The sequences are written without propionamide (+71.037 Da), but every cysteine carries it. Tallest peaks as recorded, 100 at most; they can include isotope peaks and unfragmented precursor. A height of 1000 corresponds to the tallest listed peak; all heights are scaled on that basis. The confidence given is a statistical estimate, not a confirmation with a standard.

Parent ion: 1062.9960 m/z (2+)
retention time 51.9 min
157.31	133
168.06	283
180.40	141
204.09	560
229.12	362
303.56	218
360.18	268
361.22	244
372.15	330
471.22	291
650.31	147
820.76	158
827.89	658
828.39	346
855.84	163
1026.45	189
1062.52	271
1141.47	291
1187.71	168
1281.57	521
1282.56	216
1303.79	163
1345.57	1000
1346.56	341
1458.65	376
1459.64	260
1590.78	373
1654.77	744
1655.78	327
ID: VEGGQPVIGFDM(ox)GGTSTDVSR (confidence 0.90)
PTMs: oxidation on M12
Mass error: -0.9 ppm
Bonds covered: 7 of 20
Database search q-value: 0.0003
Source protein: 5-oxoprolinase (OPLAH, Q75WB5)
Protein positions: 304-324
Species: Bos taurus
Neutral mass: 2123.977 Da
Residues whose order the peaks leave open: V1-E2, G3-Q5, P6-V7, G9-F10, M12-D18, V19-R21
Marked peaks: y_13 = 1345.57, y_16 = 1654.77, y_16(2+) = 827.89, y_13-CH4SO = 1281.57, y_14 = 1458.65, y_16-CH4SO = 1590.78, b_2 = 229.12, y_16(2+) M+1 = 828.39, y_13 M+1 = 1346.56, int. EGGQ = 372.15, y_16 M+1 = 1655.78, y_11 = 1141.47, b_5 = 471.22, y_3 = 361.22, y_10 = 1026.45

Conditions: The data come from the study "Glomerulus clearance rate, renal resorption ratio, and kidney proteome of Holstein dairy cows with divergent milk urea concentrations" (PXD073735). In terms of species, the sample is from Bos taurus. Sample conditions: strain: German Holstein; material: kidney cortex and medulla; medium: total mixed ration, 15% crude protein. The digest was prepared with trypsin. Tandem mass spectra were obtained on Q Exactive HF.